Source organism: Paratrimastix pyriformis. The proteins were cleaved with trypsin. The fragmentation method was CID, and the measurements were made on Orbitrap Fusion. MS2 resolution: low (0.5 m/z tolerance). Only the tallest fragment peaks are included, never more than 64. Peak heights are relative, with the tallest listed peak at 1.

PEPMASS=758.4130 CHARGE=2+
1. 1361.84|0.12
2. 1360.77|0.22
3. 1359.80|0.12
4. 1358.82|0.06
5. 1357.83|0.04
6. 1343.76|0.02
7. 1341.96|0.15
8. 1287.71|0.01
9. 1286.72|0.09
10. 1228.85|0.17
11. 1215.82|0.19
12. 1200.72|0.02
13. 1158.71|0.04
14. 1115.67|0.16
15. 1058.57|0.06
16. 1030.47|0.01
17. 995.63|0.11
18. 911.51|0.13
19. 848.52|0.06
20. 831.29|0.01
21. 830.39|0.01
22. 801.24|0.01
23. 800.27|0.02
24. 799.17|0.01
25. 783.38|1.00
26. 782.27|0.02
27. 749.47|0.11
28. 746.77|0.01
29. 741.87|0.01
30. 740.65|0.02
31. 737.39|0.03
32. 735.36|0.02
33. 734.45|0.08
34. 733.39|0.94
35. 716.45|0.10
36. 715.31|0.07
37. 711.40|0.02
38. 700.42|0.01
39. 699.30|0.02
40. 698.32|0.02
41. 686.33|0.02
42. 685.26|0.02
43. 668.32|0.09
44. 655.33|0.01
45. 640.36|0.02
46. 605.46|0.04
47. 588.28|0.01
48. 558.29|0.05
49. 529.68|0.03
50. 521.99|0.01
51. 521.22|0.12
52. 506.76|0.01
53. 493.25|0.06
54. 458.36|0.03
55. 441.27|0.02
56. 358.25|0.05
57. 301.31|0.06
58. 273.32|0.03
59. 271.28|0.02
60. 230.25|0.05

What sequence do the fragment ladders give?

From precursor m/z 758.4130 and charge 2+, the neutral mass comes to 1514.811 Da.

Stepping through the y ions from the C-terminus, beginning from water plus a proton (19.018):
y(n) 458.36: +439.34 = a stretch that the mass alone does not identify
y(n) 605.46: +147.10 = F
y(n) 733.39: +127.93 = Q
y(n) 848.52: +115.13 = D
y(n) 995.63: +147.11 = F
y(n) 1158.71: +163.08 = Y
y(n) 1215.82: +57.11 = G
Remainder from the last y ion to MH+: 300.00 = A with the terminal +229.16

The b ladder begins at 1.007 (a proton) and is read from the N-terminus:
b1 301.31: +300.30 = A with the terminal +229.16
b2 358.25: +56.94 = G
b3 521.22: +162.97 = Y
b4 668.32: +147.10 = F
b5 783.38: +115.06 = D
b6 911.51: +128.13 = Q
b7 1058.57: +147.06 = F
b8 1115.67: +57.10 = G
b9 1228.85: +113.18 = L/I
b10 1341.96: +113.11 = L/I
The last b ion falls 155.85 short of MH+ minus water, which corresponds to R

(tmt)-AGYFDQFGIIR is the matched peptide, and its calculated mass is 1514.808 Da. Telling L from I takes more than these masses.

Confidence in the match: very high, 99%
Labelled peaks: 783.38 [b5+], 733.39 [y6+], 1215.82 [y10+], 1228.85 [b9+], 1115.67 [b8+], 1341.96 [b10+], 911.51 [b6+], 521.22 [b3+], 749.47 [precursor-H2O++], 995.63 [y8+], 716.45 [y6-NH3+], 668.32 [b4+], 734.45 [y6+ iso1], 493.25 [a3+], 301.31 [b1+], 1058.57 [b7+], 848.52 [y7+], 358.25 [b2+], 1158.71 [y9+], 605.46 [y5+], 273.32 [a1+], 458.36 [y4+], 640.36 [a4+], 271.28 [y2-NH3+], 1200.72 [a9+]